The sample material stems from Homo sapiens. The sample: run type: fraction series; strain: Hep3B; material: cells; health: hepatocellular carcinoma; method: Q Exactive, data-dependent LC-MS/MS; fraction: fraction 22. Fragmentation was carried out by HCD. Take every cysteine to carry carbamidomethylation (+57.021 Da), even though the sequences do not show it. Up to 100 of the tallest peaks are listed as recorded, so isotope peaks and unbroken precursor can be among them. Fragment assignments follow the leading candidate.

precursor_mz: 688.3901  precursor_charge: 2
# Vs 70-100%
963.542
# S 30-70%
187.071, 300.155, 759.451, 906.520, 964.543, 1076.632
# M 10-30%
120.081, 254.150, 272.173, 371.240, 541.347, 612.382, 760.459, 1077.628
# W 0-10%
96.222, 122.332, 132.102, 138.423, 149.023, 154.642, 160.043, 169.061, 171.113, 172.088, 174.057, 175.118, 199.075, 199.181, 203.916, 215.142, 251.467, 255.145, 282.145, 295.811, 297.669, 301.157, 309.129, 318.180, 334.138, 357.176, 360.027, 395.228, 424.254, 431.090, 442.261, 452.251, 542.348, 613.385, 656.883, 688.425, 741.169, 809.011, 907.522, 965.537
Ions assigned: 120.081 immonium F, 169.061 b2-H2O, 171.113 int. GI, 175.118 y1, 187.071 b2, 255.145 y2-NH3, 272.173 y2, 282.145 b3-H2O, 300.155 b3, 301.157 b3 M+1, 318.180 int. LGF, 371.240 y3, 395.228 b4-H2O, 452.251 b5-H2O, 541.347 y5, 542.348 y5 M+1, 612.382 y6, 613.385 y6 M+1, 759.451 y7, 760.459 y7 M+1, 906.520 y8, 907.522 y8 M+1, 963.542 y9, 964.543 y9 M+1, 1076.632 y10, 1077.628 y10 M+1
Suggested sequence: EGILGFFAGLVPR (99%)
Mass error: -0.2 ppm
Backbone bonds with an ion: 10 of 12